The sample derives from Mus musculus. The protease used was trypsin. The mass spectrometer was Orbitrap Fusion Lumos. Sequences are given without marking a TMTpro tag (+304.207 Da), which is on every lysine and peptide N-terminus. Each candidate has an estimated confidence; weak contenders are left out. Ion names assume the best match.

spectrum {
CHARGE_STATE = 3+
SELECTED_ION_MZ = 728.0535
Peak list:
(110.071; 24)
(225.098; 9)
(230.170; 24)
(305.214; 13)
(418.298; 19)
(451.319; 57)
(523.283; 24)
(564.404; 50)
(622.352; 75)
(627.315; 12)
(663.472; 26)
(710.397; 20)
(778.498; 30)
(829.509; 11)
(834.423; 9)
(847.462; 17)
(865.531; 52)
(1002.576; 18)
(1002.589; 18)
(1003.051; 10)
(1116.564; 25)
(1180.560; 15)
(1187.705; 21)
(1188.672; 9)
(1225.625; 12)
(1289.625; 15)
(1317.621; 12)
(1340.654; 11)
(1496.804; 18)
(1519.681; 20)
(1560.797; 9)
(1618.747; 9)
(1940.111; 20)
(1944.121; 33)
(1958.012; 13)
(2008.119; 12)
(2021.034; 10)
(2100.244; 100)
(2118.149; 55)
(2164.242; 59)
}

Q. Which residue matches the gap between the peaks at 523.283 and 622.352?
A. Observed difference: 99.069. Matching residue: valine (V). Residue mass: 99.068.

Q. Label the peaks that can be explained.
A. y1 451.319 | y2 564.404 | y3 663.472 | y4 778.498 | y5 865.531 | y6 1002.589 | y11 1560.797 | b1 523.283 | b2 622.352 | b4 847.462 | b7 1180.560 | b8 1317.621 | b10 1519.681 | b11 1618.747 | y11-CH4SO 1496.804 | b7-CH4SO 1116.564 | b9-CH4SO 1340.654 | a8 1289.625 | internal HS 225.098 | imm H 110.071 | tag ion 305.214

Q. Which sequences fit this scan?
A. W[Dioxidation]VPQM[Oxidation]ADHSDVLK
P(correct): 90%
Competing matches: none

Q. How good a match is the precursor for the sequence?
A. Calculated m/z: 728.0535; error: +0.1 ppm.